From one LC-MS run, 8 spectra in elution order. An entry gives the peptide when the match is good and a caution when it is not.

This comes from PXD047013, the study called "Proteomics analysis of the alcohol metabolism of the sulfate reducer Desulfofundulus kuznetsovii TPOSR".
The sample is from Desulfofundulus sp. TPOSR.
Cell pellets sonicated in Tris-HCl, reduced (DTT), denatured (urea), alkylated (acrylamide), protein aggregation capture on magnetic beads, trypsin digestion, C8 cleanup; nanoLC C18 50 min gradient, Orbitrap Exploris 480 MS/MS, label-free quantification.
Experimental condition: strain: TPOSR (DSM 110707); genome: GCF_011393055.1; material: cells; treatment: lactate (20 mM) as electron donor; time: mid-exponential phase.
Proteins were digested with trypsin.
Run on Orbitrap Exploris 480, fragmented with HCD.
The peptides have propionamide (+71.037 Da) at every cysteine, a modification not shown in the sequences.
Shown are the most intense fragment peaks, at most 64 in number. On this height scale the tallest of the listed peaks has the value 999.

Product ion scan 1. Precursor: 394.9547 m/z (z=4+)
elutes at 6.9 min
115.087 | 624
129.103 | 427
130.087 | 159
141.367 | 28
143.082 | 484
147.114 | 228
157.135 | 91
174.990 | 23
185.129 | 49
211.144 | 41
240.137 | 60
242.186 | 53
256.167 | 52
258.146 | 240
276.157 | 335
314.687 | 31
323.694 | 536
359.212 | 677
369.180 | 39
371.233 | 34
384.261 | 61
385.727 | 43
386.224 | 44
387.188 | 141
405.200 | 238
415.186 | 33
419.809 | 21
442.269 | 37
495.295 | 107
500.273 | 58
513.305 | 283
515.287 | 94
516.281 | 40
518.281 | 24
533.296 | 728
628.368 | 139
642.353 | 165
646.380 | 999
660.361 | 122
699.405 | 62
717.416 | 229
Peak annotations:
m/z 147.11: y1
m/z 276.16: y2
m/z 646.38: y5
m/z 323.69: y5++
m/z 717.42: y6
m/z 359.21: y6++
m/z 129.10: y1-H2O
m/z 130.09: y1-NH3
m/z 258.15: y2-H2O
m/z 628.37: y5-H2O
m/z 314.69: y5-H2O++
m/z 699.41: y6-H2O
m/z 242.19: int(LK)
m/z 371.23: int(ELK)
m/z 442.27: int(AELK)
m/z 500.27: int(ELKE)
Likeliest peptide: GEM[Oxidation]AVTGTPAELKEK
Certainty: moderate, 75%

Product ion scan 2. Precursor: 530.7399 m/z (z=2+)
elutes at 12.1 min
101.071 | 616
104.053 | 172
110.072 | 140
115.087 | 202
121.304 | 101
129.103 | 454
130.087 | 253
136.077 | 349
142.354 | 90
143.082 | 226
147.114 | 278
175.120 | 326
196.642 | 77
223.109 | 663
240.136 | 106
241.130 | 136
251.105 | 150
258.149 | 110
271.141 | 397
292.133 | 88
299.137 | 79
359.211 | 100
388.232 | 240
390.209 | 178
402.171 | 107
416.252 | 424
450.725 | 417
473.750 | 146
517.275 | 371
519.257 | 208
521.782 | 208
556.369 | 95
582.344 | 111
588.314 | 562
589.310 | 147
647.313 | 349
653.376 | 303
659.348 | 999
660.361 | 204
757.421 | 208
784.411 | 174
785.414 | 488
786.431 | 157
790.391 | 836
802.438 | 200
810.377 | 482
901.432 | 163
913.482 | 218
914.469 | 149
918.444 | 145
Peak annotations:
m/z 175.12: y1
m/z 390.21: y3
m/z 519.26: y4
m/z 647.31: y5
m/z 810.38: y6
m/z 251.11: b2
m/z 223.11: a2
m/z 101.07: immonium Q
m/z 136.08: immonium Y
Likeliest peptide: SYYQESQR
Certainty: strong, 85%
Calculated monoisotopic mass: 1059.4621 Da
Mass error: +2.9 ppm
Order not shown by the fragments: S1-Y2, S6-Q7

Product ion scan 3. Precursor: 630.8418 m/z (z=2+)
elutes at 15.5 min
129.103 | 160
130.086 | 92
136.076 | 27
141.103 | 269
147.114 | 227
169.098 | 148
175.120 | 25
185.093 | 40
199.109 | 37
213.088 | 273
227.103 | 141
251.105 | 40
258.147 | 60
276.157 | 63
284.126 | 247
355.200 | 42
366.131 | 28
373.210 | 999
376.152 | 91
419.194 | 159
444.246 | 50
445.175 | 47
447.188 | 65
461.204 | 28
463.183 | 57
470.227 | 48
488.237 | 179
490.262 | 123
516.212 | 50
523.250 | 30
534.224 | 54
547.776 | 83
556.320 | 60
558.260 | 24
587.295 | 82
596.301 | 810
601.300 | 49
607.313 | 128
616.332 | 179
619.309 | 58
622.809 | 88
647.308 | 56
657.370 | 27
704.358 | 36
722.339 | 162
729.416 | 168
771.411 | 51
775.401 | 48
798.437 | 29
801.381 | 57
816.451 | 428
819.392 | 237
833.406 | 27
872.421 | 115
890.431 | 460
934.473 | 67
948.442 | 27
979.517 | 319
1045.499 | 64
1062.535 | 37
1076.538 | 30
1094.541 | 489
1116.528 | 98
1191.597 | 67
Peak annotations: nothing assigned
Likeliest peptide: no reliable match
Some peaks fit a peptide that may have been co-isolated: APDYSIKDPEK (2+), giving y1 147.11, b2 169.10, y2 276.16, b3 284.13, y3 373.21, b4 447.19, y4 488.24, y5 616.33, b6 647.31, y6 729.42, b7 775.40, y7 816.45, b8 890.43, y9 1094.54, b10 1116.53, y10 1191.60

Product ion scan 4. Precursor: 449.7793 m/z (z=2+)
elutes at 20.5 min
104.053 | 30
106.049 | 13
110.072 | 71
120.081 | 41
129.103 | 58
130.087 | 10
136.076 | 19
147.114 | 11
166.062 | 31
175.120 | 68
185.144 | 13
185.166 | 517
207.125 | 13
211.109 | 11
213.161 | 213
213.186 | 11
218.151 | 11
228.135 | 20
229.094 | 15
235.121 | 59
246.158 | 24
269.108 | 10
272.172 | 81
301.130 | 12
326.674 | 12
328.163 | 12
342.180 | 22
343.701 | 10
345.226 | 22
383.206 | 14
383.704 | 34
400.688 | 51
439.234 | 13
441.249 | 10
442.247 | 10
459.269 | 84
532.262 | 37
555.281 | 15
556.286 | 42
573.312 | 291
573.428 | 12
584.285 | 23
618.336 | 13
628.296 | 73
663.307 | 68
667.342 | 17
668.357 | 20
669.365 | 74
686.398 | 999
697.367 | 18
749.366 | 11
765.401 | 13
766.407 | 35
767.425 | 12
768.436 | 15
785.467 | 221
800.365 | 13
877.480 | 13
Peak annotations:
m/z 175.12: y1
m/z 459.27: y4
m/z 686.40: y6
m/z 343.70: y6++
m/z 785.47: y7
m/z 213.16: b2
m/z 442.25: y4-NH3
m/z 669.37: y6-NH3
m/z 768.44: y7-NH3
m/z 185.17: a2
m/z 228.14: int(NL)
Likeliest peptide: LVNLLNGR
Certainty: very weak, 35%
Other contenders: LVLNLNGR (very weak, 15%)
The order of two neighbouring residues is in doubt.

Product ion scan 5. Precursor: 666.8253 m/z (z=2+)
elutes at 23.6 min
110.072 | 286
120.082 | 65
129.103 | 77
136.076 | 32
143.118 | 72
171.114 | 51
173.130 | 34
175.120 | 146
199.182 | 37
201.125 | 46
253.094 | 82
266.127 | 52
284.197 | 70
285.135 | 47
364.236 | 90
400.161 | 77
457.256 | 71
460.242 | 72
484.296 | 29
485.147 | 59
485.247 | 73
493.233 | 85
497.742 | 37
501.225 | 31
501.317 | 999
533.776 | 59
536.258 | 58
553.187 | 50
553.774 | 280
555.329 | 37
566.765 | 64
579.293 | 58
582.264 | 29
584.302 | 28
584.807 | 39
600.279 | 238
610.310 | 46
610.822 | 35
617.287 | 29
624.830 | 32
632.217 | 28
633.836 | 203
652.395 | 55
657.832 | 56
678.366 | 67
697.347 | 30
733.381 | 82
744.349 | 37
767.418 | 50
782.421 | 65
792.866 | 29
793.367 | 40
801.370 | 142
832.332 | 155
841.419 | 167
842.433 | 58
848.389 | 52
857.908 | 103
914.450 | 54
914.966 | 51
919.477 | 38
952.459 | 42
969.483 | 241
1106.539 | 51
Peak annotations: nothing assigned
Likeliest peptide: no confident match

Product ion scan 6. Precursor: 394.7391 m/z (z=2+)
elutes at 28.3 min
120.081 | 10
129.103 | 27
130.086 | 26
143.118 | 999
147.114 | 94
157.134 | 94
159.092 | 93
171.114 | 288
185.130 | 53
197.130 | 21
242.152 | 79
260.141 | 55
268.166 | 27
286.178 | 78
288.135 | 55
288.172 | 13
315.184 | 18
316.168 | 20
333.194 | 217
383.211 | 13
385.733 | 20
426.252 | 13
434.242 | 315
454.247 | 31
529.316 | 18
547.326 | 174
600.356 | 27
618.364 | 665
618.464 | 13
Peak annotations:
m/z 147.11: y1
m/z 333.19: y2
m/z 434.24: y3
m/z 547.33: y4
m/z 618.36: y5
m/z 171.11: b2
m/z 242.15: b3
m/z 129.10: y1-H2O
m/z 130.09: y1-NH3
m/z 315.18: y2-H2O
m/z 316.17: y2-NH3
m/z 529.32: y4-H2O
m/z 600.36: y5-H2O
m/z 143.12: a2
m/z 385.73: prec-H2O++
m/z 157.13: int(LA-CO)
m/z 185.13: int(LA)
m/z 260.14: int(TW-CO)
m/z 268.17: int(AIT-H2O)
m/z 286.18: int(AIT)
m/z 288.14: int(TW)
m/z 159.09: immonium W
Likeliest peptide: GLAITWK
Certainty: strong, 90%
Calculated monoisotopic mass: 787.4592 Da
Mass error: +5.6 ppm
Order not shown by the fragments: G1-L2

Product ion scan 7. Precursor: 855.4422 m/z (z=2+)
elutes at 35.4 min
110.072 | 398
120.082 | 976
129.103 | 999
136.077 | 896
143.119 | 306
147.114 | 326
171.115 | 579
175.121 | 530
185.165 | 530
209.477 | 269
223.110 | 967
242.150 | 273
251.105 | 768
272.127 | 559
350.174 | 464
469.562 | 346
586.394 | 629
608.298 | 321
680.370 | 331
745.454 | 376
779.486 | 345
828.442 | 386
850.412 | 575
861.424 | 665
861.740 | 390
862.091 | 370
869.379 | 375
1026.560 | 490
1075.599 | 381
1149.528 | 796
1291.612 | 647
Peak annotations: nothing assigned
Likeliest peptide: not identified

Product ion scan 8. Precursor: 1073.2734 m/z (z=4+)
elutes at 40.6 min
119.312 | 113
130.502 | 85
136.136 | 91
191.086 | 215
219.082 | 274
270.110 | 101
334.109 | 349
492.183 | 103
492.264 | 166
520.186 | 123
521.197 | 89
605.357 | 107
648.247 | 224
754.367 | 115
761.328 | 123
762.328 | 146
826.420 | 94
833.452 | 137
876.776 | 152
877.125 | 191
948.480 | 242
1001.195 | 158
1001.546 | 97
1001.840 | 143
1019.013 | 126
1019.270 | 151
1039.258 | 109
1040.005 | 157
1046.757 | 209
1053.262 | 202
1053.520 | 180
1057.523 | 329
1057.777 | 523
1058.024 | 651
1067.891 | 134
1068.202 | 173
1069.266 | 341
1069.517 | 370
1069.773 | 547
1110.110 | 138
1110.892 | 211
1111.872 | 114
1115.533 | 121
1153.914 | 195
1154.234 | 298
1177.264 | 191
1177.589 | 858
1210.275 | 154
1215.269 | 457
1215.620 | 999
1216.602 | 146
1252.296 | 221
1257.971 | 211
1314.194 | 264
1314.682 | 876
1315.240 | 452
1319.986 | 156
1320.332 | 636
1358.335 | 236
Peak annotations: nothing assigned
Likeliest peptide: not identified